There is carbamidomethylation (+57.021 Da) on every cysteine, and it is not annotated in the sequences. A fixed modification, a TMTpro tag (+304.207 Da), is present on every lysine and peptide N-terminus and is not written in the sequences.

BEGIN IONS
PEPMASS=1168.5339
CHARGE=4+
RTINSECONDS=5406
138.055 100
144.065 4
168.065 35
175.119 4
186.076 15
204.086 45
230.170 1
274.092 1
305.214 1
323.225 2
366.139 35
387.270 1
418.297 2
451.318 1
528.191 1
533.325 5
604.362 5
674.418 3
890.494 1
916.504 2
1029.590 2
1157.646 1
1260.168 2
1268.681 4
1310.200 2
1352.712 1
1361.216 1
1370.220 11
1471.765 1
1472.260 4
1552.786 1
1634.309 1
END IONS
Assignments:
175.119 y_1
387.270 y_3
674.418 y_6
890.494 y_8
418.297 b_1
533.325 b_2
604.362 b_3
916.504 b_6
1029.590 b_7
1157.646 b_8
138.055 HexNAc fragment
144.065 HexNAc fragment
168.065 HexNAc-2H2O
186.076 HexNAc-H2O
204.086 HexNAc
366.139 HexHexNAc
528.191 Hex2HexNAc
1268.681 Y0^2
1370.220 Y1^2
1471.765 Y2^2
1552.786 Y3^2
305.214 whole tag
1472.260 Y2^2+i
Matches:
* LDAPTNLQFVNETDSTVLVR with an N-glycan of about 2134 Da, composition not settled, taking the precursor as the M+1 isotope peak, highly likely, 90%

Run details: Sample organism: Homo sapiens. Digest: trypsin. Instrument: Orbitrap Exploris 480 (fragmentation by HCD).